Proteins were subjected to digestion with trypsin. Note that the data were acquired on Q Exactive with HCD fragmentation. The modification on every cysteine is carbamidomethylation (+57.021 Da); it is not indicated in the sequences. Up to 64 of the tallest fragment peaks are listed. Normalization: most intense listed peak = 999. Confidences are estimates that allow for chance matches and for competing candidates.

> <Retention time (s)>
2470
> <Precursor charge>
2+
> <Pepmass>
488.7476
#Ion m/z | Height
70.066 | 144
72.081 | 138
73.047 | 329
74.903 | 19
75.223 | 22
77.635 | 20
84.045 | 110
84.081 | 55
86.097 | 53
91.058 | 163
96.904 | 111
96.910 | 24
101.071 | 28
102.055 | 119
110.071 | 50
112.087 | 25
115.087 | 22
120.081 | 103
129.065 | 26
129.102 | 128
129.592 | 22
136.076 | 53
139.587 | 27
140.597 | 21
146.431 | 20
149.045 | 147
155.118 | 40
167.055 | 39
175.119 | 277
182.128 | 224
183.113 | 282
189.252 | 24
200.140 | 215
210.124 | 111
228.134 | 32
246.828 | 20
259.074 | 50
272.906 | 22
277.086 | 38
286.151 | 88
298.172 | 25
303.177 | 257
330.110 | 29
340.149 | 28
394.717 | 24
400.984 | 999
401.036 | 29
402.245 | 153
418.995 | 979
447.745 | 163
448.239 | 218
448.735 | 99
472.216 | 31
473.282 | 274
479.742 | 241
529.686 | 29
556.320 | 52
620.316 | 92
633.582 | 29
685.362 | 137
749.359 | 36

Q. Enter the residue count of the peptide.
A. 8 amino acid residues.

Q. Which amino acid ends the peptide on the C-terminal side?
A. Arginine (R).

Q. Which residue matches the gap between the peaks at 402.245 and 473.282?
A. A gap of 71.037 fits alanine (A), residue mass 71.037.

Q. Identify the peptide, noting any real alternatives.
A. QVEM(+15.99)AVQR, probability 0.99

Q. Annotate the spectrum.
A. 72.081: Imm-V | 84.045: Imm-E-H2O | 101.071: a1 | 102.055: Imm-E | 112.087: Imm-R-NH3 | 175.119: y1 | 200.140: a2 | 210.124: b2-H2O | 228.134: b2 | 286.151: y2-NH3 | 303.177: y2 | 340.149: b3-NH3 | 402.245: y3 | 473.282: y4 | 479.742: parent-H2O²⁺ | 556.320: y5-CH4SO | 620.316: y5 | 685.362: y6-CH4SO | 749.359: y6

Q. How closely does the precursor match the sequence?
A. Theory gives m/z 488.7477; the error is then -0.1 ppm.